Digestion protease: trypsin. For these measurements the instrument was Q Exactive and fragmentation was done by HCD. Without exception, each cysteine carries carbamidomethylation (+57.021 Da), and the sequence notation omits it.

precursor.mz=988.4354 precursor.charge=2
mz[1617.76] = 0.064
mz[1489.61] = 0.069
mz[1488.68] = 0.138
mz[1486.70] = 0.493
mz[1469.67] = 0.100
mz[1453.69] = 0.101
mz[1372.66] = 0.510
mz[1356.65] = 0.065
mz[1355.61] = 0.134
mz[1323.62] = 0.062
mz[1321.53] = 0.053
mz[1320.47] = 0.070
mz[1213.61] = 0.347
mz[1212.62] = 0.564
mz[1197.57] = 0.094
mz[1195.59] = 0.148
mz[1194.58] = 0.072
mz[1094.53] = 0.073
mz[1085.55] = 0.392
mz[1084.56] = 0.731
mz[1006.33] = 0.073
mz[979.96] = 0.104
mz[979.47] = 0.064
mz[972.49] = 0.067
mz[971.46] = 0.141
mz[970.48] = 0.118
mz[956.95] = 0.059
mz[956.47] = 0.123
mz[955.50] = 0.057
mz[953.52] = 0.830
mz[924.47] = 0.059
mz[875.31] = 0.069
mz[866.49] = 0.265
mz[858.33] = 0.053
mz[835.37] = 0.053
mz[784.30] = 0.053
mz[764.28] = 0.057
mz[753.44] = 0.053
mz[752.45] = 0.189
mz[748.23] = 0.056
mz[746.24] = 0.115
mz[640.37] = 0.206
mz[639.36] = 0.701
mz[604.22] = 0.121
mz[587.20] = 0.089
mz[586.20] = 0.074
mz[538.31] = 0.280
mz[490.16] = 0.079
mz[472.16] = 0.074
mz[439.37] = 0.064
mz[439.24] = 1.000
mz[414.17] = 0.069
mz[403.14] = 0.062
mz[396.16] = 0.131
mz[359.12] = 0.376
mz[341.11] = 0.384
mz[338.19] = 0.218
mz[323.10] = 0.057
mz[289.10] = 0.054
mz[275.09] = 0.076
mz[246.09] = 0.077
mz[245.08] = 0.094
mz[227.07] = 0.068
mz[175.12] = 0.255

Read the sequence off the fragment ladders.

The precursor's neutral mass is 1974.856 Da, given m/z 988.4354 and charge 2+.

y ladder from the C-terminus, baseline water + proton = 19.018:
y1 175.12: +156.10 = R
y2 338.19: +163.07 = Y
y3 439.24: +101.05 = T
y4 538.31: +99.07 = V
y5 639.36: +101.05 = T
y6 752.45: +113.09 = L/I
y7 866.49: +114.04 = N
y8 953.52: +87.03 = S
y9 1084.56: +131.04 = M
y10 1212.62: +128.06 = Q
y11 1372.66: +160.04 = C(+57.02)
y12 1486.70: +114.04 = N
y13 1617.76: +131.06 = M
Subtract the last y ion from the whole peptide (MH+): 358.10 = a stretch that the mass alone does not identify

Stepping through the b ions from the N-terminus, beginning from a proton (1.007):
b2 245.08: +244.07 = a gap that could be D + E, or M(+15.99) + P
b3 359.12: +114.04 = N
b4 490.16: +131.04 = M
b5 604.22: +114.06 = N

Result: {244.07}NMNCQMSNLTVTYR, incomplete where a mass is shown. L is written for L/I.

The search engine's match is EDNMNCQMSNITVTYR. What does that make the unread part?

- ED: calculated 244.070, observed 244.07
Peptide mass: 1974.823 Da (calculated).

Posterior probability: 99%
Marked peaks: y1 = 175.12; b2-H2O = 227.07; b2 = 245.08; internal-NM = 246.09; internal-NC = 275.09; y2 = 338.19; b3-H2O = 341.11; b3 = 359.12; internal-NCQ = 403.14; y3 = 439.24; b4-H2O = 472.16; b4 = 490.16; y4 = 538.31; b5-H2O = 586.20; b5 = 604.22; y5 = 639.36; b6-H2O = 746.24; y6 = 752.45; y7 = 866.49; y8 = 953.52; y9 = 1084.56; y10-NH3 = 1195.59; y10 = 1212.62; b11-NH3 = 1320.47; y11 = 1372.66; y12-NH3 = 1469.67; y12 = 1486.70; y13 = 1617.76